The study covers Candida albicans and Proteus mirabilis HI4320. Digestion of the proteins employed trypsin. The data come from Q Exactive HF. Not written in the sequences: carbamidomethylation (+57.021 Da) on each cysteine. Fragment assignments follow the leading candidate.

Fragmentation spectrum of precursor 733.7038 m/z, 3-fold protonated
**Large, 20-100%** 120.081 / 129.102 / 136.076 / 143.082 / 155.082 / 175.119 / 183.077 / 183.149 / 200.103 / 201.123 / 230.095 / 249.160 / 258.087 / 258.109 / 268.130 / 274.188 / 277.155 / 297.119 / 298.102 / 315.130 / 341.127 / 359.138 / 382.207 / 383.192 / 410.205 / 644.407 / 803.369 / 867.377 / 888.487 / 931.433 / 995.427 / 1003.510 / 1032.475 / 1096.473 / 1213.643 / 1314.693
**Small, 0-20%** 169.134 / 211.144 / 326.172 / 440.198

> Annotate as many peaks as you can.
175.119: y1; 274.188: y2; 644.407: y5; 888.487: y7; 1003.510: y8; 1213.643: y10; 1314.693: y11; 200.103: b2; 315.130: b3; 183.077: b2-NH3; 297.119: b3-H2O; 298.102: b3-NH3; 410.205: b4-H2O; 183.149: internal IP-CO; 201.123: internal TV; 211.144: internal IP; 326.172: internal DIP; 341.127: internal PCT-H2O; 359.138: internal PCT

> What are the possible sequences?
QADIPCTVTPLDEDKIEVR
Confidence: almost certain, 99%

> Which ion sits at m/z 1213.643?
Ion: y10. m/z: 1213.643. Corresponds to the last 10 residues (PLDEDKIEVR), charge 1+.

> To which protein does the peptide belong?
tRNA-specific 2-thiouridylase MnmA (mnmA, B4EVG2, Proteus mirabilis), residues 315 to 333.

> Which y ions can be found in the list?
y1, y2, y5, y7, y8, y10 and y11.